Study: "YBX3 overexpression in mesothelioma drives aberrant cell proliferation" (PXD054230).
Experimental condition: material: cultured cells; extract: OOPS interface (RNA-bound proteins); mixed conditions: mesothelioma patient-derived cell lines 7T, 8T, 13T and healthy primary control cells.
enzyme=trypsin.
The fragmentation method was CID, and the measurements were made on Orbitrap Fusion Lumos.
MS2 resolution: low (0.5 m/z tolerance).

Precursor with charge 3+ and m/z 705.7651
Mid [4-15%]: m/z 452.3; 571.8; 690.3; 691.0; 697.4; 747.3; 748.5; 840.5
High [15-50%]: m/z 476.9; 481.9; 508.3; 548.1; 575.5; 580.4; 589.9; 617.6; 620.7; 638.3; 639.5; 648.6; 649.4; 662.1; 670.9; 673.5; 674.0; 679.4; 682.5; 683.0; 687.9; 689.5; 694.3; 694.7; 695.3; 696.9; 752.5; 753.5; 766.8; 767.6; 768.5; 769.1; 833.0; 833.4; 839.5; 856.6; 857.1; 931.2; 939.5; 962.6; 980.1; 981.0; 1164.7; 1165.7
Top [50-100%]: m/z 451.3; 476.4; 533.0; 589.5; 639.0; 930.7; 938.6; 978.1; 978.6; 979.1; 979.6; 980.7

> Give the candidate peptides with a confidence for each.
(tmtpro)-VK(tmtpro)DLIVSGDEK(tmtpro)
How sure: 99%

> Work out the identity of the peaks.
451.3: y1 +K(tmtpro), 580.4: y2 +E, 752.5: y4 +GD, 839.5: y5 +S, 938.6: y6 +V, 1164.7: y8 +LI, 856.6: y10^2+ +K(tmtpro)D, 476.4: b3^2+ +(tmtpro)-VK(tmtpro)D, 533.0: b4^2+ +L, 589.5: b5^2+ +I, 639.0: b6^2+ +V, 682.5: b7^2+ +S, 768.5: b9^2+ +GD, 833.0: b10^2+ +E, 673.5: b7-H2O^2+, 452.3: y1 isotope, 753.5: y4 isotope, 840.5: y5 isotope, 939.5: y6 isotope

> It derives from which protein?
Gem-associated protein 5 (GEMIN5, Q8TEQ6), residues 121 to 131.